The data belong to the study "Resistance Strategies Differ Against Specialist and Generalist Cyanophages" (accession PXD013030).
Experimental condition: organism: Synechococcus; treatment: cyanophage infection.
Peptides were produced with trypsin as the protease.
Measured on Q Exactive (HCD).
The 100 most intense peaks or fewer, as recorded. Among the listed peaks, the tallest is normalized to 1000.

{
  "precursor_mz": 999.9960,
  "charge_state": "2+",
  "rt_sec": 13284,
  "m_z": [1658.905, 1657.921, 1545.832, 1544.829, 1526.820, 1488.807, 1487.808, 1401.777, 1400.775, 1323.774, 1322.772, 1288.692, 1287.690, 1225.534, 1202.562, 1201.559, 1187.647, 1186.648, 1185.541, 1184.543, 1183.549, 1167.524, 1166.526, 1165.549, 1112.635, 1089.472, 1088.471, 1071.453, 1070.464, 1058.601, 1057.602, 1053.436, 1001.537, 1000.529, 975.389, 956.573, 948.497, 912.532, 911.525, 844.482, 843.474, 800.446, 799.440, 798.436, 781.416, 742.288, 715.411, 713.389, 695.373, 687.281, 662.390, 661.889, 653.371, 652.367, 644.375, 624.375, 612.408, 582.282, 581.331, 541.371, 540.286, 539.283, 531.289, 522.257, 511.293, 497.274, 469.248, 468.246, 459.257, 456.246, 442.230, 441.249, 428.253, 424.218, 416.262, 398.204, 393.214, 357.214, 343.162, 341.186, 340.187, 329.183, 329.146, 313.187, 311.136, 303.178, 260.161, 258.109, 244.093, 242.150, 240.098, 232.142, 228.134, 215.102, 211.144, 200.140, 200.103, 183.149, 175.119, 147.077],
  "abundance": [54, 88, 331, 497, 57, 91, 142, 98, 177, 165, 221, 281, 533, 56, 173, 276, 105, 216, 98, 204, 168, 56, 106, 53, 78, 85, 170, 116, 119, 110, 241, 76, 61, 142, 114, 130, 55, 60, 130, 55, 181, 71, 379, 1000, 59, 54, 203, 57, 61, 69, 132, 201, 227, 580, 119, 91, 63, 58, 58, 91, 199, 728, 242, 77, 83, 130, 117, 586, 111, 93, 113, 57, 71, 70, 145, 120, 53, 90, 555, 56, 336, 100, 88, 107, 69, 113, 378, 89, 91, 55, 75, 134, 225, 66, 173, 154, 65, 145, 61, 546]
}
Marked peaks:
ion	m/z
y1+	147.077
a2+	200.140
b2+	228.134
y2-H2O+	242.150
y2+	260.161
int. EQA-H2O	311.136
y3-H2O+	313.187
int. EQA	329.146
b3+	329.183
int. PLE	340.187
b4-H2O+	398.204
y4-H2O+	441.249
y4-NH3+	442.230
y4+	459.257
int. PLEQ	468.246
int. PLEQ iso1	469.248
b5-H2O+	497.274
int. PLEQA	539.283
int. PLEQA iso1	540.286
int. PLEQAI	652.367
int. PLEQAI iso1	653.371
y7-NH3+	781.416
y7+	798.436
y7+ iso1	799.440
y7+ iso2	800.446
y8+	911.525
y8+ iso1	912.532
b9+	975.389
b10-H2O+	1070.464
b10-NH3+	1071.453
b10+	1088.471
b10+ iso1	1089.472
b11-H2O+	1183.549
b11-NH3+	1184.543
b11-NH3+ iso1	1185.541
b11+	1201.559
b11+ iso1	1202.562
Top candidate: NLTSVDDDDLLPLEQAIQ [99%]
Formula: C85H139N21O34
Precursor error: -0.9 ppm
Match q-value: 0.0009
Observed mass: 1997.977 Da
Residues the ladder does not order: N1-L2, S4-D9, P12-E14, Q15-A16